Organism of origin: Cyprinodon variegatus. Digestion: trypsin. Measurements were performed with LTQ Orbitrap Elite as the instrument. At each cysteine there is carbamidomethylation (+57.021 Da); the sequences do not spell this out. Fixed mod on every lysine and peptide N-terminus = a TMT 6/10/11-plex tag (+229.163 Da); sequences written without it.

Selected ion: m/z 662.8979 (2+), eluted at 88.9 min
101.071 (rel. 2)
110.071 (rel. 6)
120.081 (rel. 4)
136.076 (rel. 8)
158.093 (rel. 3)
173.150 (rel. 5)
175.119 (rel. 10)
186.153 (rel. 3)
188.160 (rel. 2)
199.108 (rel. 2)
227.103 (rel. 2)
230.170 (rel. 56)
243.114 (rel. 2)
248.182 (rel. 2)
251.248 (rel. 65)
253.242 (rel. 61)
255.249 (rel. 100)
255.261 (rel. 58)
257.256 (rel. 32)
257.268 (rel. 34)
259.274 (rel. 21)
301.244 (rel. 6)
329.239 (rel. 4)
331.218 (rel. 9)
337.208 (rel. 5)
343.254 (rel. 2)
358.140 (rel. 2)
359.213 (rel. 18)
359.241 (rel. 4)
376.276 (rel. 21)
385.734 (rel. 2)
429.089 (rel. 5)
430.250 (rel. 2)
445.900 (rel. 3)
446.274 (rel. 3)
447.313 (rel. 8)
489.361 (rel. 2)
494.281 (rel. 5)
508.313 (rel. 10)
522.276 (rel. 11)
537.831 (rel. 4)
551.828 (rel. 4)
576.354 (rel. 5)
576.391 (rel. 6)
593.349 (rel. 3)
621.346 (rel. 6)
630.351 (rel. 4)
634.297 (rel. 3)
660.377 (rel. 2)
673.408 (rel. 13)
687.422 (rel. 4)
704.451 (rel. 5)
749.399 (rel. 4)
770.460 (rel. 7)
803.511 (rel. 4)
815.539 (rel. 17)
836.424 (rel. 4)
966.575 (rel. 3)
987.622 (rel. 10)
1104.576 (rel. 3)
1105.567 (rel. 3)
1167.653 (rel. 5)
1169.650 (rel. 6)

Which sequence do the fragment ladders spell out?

With a charge of 2+, the precursor at m/z 662.8979 amounts to 1323.781 Da as a neutral molecule.

y-ion ladder, read starting at the C-terminus, from H2O plus a proton (19.018):
y1 376.276: +357.258 = K(+229.16)
y2 489.361: +113.085 = L/I
y3 576.391: +87.030 = S
y4 704.451: +128.060 = Q
y5 803.511: +99.060 = V
y6 966.575: +163.064 = Y
Remaining mass between the last y ion and MH+: 358.21 = E with the terminal +229.16

Starting from a proton (1.007), the b series reads from the N-terminus:
b1 359.213: +358.206 = E with the terminal +229.16
b2 522.276: +163.063 = Y
b3 621.346: +99.070 = V
b4 749.399: +128.053 = Q
b5 836.424: +87.025 = S
Taking water and the last b ion from MH+ leaves 470.35 = a gap, perhaps K(+229.16) + L/I

matched_peptide = EYVQSLK; calculated_mass = 1323.780 Da. The steps do not tell L from I, so the letters chosen there are not shown by the ladders.

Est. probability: 99%
Annotation: cleaved tag (230.170), y1 (376.276), b1 (359.213), b2 (522.276), a1 (331.218), imm(Y) (136.076), y3 (576.391), b3 (621.346), y4 (704.451), a2 (494.281), b4 (749.399), b5 (836.424), y4-NH3 (687.422), y5 (803.511), y6 (966.575), a3 (593.349), imm(Q) (101.071), y2 (489.361)